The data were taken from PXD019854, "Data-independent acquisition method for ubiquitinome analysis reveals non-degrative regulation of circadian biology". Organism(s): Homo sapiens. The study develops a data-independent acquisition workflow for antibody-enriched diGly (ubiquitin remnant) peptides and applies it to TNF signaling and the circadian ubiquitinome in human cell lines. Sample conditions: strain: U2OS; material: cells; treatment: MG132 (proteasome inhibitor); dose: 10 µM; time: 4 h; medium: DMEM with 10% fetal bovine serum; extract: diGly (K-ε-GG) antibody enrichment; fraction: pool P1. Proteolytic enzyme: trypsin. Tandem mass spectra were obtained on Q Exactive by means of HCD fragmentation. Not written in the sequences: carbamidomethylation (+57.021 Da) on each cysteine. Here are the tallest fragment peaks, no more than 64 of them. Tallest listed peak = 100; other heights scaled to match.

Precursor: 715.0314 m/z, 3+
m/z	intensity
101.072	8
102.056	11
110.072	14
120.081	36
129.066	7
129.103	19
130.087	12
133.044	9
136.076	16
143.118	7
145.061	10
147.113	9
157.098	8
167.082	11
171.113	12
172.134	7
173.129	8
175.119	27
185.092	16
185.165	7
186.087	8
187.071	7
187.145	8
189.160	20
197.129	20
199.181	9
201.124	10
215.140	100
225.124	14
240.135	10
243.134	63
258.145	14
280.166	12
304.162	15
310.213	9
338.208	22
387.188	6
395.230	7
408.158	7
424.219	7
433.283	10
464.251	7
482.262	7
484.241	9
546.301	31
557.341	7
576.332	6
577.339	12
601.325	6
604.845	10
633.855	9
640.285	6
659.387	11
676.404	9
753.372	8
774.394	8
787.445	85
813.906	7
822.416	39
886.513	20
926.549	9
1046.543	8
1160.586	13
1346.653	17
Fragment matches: 101.072 [AG-CO internal], 102.056 [a1], 129.066 [AG internal], 133.044 [immonium C(cam)], 143.118 [LG-CO internal], 145.061 [GS internal], 157.098 [SP-CO internal], 167.082 [SP-H2O internal], 171.113 [LG internal], 173.129 [SL-CO internal], 175.119 [y1], 185.092 [SP internal], 187.071 [GE internal], 201.124 [SL internal], 215.140 [a2], 225.124 [b2-H2O], 240.135 [LGS-H2O internal], 243.134 [b2], 258.145 [LGS internal], 304.162 [y2], 338.208 [b3-H2O], 387.188 [SLGE internal], 395.230 [b4-H2O], 482.262 [b5-H2O], 484.241 [PSLGE internal], 546.301 [y3], 659.387 [y4], 787.445 [y6], 813.906 [y14-NH3++], 822.416 [y14++], 886.513 [y7], 1046.543 [y8], 1160.586 [y9], 1346.653 [y11]
Top candidate: ELLGSPSLGENCVAGLK[GG]ER (0.99)
Mods: a diglycine remnant of ubiquitin on K17
Molecular formula: C89H151N27O32S
Theoretical neutral mass: 2142.0739 Da
Mass error: -0.7 ppm
Matched intensity: 66%
Cleavages seen: 11 of 18
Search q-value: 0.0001
Protein match: Unconventional myosin-XVIIIb (MYO18B, Q8IUG5)
Protein's organism: Homo sapiens
Residues whose order the peaks leave open: E1-L2, L3-S5, P6-L8, G9-E10, A14-G15